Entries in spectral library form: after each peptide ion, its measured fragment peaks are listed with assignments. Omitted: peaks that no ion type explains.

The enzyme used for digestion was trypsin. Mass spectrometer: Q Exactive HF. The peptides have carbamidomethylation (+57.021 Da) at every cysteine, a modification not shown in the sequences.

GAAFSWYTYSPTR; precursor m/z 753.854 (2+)
- 887.421 | 100 y7
- 1160.532 | 81 y9
- 724.358 | 77 y6
- 1073.500 | 64 y8
- 200.102 | 45 b3
- 623.312 | 33 y5
- 175.118 | 32 y1
- 460.249 | 31 y4
- 373.217 | 18 y3
- 159.091 | 10 immonium W
Probability: 0.99

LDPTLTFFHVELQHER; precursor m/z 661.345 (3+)
- 201.123 | 100 a2
- 175.119 | 85 y1
- 229.117 | 72 b2
- 829.424 | 49 y13(2+) iso1
- 215.139 | 44 internal TL
- 828.924 | 42 y13(2+)
- 171.112 | 41 internal PT-CO
- 778.400 | 40 y12(2+)
- 877.455 | 30 y14(2+)
- 585.304 | 30 y14(3+)
- 811.407 | 30 y6
- 721.862 | 28 y11(2+)
- 199.107 | 27 internal PT
- 910.470 | 20 y7
- 1047.535 | 16 y8
- 197.128 | 15 internal TL-H2O
Probability: 0.99

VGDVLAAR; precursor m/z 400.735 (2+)
- 701.391 | 100 y7
- 430.276 | 62 y4
- 175.118 | 54 y1
- 272.123 | 42 b3
- 529.343 | 40 y5
- 644.366 | 39 y6
- 317.191 | 22 y3
- 157.133 | 13 internal LA-CO
- 157.097 | 7 b2
- 185.128 | 6 internal LA
- 246.154 | 3 y2
Probability: 0.99